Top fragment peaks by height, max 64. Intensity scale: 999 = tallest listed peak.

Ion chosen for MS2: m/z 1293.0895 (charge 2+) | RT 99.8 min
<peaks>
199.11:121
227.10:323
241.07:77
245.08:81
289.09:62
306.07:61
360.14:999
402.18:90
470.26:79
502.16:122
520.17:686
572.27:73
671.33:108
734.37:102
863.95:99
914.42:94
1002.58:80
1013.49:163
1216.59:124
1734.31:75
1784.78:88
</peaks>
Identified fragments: 360.14 y3 +PED | 520.17 y4 +C[Carbamidomethyl] | 572.27 b5 | 671.33 b6 +V | 914.42 b8 +DQ | 1013.49 b9 +V | 245.08 y2-H2O | 502.16 y4-H2O | 199.11 PE-CO internal | 227.10 PE internal | 289.09 QC[Carbamidomethyl] internal | 402.18 LQC[Carbamidomethyl] internal | 470.26 DILQ internal
Best match: SELNQVDQVGYVTYDILQC[Carbamidomethyl]PED (0.90)
Molecular formula: C111H169N27O42S | Mass error: +0.2 ppm | Cleavages seen: 6 of 21 | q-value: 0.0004 | From protein: Matrix metalloproteinase-9 (MMP9, P14780) | Location: 686-707 | Observed mass: 2584.164 Da

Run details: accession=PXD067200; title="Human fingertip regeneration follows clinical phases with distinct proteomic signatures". Taxonomy: Homo sapiens. Protein digestion was performed with trypsin. Instrument of acquisition: Q Exactive HF.